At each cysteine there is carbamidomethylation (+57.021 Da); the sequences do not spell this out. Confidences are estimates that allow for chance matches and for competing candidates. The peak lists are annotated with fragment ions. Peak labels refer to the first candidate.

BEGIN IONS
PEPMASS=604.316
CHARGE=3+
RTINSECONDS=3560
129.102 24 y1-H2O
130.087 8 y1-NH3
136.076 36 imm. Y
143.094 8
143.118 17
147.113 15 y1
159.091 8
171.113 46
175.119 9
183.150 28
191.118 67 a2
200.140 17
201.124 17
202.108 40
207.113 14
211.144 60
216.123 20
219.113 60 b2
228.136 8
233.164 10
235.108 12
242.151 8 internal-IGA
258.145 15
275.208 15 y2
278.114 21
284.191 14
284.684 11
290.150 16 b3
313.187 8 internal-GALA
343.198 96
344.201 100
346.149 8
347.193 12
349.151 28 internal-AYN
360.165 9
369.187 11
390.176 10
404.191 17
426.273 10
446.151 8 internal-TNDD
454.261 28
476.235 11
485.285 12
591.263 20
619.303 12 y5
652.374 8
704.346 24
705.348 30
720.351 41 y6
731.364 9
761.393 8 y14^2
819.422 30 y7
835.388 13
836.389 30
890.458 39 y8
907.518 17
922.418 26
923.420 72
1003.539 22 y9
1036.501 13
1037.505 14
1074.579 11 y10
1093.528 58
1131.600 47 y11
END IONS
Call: FAAYNIGALAVTNDDKK
Confidence in the match: very strong, 99%
Runners-up: none
Formula: C81H127N21O26
Monoisotopic mass: 1809.9261 Da
Share of listed intensity explained: 33%
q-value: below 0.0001
Protein match: CBS domain-containing protein (Esi_0008_0234, D7G770)
Position in protein: 86-102
Observed mass: 1809.926 Da
Likely also present: IGLSMIDEAEK, charge 2, m/z 603.31; its peaks: b2 171.113, y3 347.193, y4 476.235, y5 591.263, y6 704.346, y7 835.388, y8 922.418

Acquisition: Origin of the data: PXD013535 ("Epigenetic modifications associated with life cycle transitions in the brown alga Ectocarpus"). The sample was taken from Ectocarpus siliculosus. Sample conditions: strain: Ec32; material: histones from isolated nuclei; extract: acid-extracted histones, SDS-PAGE gel band, protease digest. Enzyme used for proteolysis: trypsin. The instrument in this experiment was Q Exactive HF-X; ions were fragmented by HCD.